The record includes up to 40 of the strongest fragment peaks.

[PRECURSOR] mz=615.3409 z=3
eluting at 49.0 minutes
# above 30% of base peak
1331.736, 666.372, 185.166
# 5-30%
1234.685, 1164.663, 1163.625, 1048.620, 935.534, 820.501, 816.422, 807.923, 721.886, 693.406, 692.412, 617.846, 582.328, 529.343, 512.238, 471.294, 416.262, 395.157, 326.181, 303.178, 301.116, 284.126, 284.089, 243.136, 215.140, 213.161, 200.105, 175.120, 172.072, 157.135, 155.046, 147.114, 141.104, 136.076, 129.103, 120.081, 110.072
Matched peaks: 175.120 (y1+), 303.178 (y2+), 416.262 (y3+), 529.343 (y4+), 692.412 (y5+), 820.501 (y6+), 935.534 (y7+), 1048.620 (y8+), 582.328 (y9++), 1234.685 (y10+), 617.846 (y10++), 1331.736 (y11+), 666.372 (y11++), 816.422 (y14++), 213.161 (b2+), 721.886 (y12-H2O++), 185.166 (a2+), 172.072 (internal-GN), 284.126 (internal-PAD), 301.116 (internal-GNE), 512.238 (internal-PADID), 136.076 (imm(Y))
Ranked matches:
1. LVGNEPADIDKYIIQR (confidence 99%)
Modifications: none; Molecular formula: C82H134N22O26; Calculated mass: 1842.9840 Da; Error: +9.2 ppm; Share of listed intensity explained: 74%; Bond coverage: 12 of 15; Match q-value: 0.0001; Protein: Putative redox protein FMP46, mitochondrial (FMP46, P36141); Protein's organism: Saccharomyces cerevisiae; Stretches of unproven order: L1-V2, G3-E5

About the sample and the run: In terms of species, the sample is from Saccharomyces cerevisiae. Sample details: material: mitochondria; genotype: fmp40 deletion; method: Orbitrap Exploris 480, DDA positive mode. Proteolysis was carried out with trypsin. Fragmentation used: HCD.